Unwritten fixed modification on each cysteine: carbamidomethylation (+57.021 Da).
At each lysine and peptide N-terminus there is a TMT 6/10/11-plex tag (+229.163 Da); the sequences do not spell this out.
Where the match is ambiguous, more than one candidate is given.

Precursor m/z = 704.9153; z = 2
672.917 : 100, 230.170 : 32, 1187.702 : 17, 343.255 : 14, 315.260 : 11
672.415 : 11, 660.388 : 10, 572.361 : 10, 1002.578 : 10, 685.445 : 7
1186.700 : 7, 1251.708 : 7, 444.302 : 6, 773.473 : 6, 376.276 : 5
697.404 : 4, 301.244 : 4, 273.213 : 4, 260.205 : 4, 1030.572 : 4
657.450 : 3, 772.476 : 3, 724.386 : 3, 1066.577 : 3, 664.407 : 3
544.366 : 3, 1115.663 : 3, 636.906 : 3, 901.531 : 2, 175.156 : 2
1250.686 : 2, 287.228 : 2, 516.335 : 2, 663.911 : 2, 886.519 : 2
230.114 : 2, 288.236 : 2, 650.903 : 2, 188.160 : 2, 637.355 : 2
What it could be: {"ITQISGGM(ox)K": "99%"}
Molecular formula: C55[13C]8H111N13[15N]2O18S
Calculated monoisotopic mass: 1407.8161 Da
Mass error: -0.1 ppm
Protein match: Bicarbonate transport ATP-binding protein CmpD (cmpD, Q55108)
Taxon: Synechococcus elongatus
Precursor neutral mass: 1407.816 Da
Ion assignments:
376.276 y1
637.355 y4
724.386 y5
1066.577 y8
343.255 b1
444.302 b2
572.361 b3
685.445 b4
772.476 b5
886.519 b7
516.335 y3-CH4SO
660.388 y5-CH4SO
773.473 y6-CH4SO
901.531 y7-CH4SO
1002.578 y8-CH4SO
315.260 a1
544.366 a3
657.450 a4
672.917 precursor-CH4SO(2+)
230.170 tag ion

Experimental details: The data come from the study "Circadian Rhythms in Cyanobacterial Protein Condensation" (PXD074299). Organism(s): Synechococcus elongatus PCC 7942 = FACHB-805. Recorded for this sample: strain: PCC 7942; time: dusk; extract: insoluble pellet fraction. The digestion used trypsin. Acquisition details: instrument Orbitrap Fusion Lumos, fragmentation HCD.